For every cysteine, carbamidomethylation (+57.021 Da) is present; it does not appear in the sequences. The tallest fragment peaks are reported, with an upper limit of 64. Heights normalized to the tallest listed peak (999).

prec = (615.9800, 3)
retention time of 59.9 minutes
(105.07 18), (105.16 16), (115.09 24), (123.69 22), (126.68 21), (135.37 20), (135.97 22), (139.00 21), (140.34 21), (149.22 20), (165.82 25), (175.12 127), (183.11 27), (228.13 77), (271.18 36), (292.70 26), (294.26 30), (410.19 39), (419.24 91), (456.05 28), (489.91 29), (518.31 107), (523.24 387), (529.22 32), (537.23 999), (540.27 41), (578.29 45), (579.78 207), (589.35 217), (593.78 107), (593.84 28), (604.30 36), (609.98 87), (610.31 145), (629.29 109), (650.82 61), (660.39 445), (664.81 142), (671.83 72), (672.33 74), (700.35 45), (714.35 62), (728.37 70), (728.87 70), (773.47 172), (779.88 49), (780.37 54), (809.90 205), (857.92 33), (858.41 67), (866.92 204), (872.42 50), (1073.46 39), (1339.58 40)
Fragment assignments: {"y1": 175.12, "y3": 419.24, "y4": 518.31, "y5": 589.35, "y6": 660.39, "y7": 773.47, "y12++": 671.83, "y13++": 728.37, "y14++": 809.90, "y14+++": 540.27, "y15++": 866.92, "y15+++": 578.29, "b2": 228.13, "b9": 1073.46, "y2-NH3": 271.18, "y15-H2O++": 857.92, "y15-NH3++": 858.41, "prec-H2O+++": 609.98, "prec-NH3+++": 610.31, "y12++ 13C": 672.33, "y13++ 13C": 728.87}
ID: INYLAYAPEIAAVMLR and a calcium ion in place of two protons (+37.947 Da), position not fixed by the fragments, probability 90%
Measured neutral mass: 1844.918 Da

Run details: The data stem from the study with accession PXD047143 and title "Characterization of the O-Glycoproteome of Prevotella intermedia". Sample species: Prevotella intermedia ATCC 25611 = DSM 20706. Conditions of this sample: strain: ATCC 25611. Cleavage enzyme: trypsin. Spectrometer: Orbitrap Fusion Lumos.